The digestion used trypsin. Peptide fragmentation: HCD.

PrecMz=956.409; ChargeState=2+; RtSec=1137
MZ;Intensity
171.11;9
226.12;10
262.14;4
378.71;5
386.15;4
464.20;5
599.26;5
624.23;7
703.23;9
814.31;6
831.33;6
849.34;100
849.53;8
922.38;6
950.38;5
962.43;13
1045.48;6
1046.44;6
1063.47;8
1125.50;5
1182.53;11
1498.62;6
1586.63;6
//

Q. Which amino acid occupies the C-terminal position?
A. That is lysine (K).

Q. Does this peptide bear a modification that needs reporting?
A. Yes, the peptide is modified: carbamidomethylation on C13.

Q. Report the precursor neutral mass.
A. (m/z − 1.00728) × 2 = 1910.803 Da.

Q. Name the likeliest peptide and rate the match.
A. TPQSNSDGYIPQC(cam)SDDK, secure, 99%

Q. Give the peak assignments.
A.
ion	m/z
a2	171.11
int(PQ)	226.12
y2	262.14
int(PQC(cam))	386.15
y4	464.20
y5	624.23
int(PQC(cam)SDD)	703.23
y7-H2O	831.33
y7	849.34
b9	950.38
y8	962.43
b10-NH3	1046.44
b10	1063.47
y9	1125.50
y10	1182.53
y13	1498.62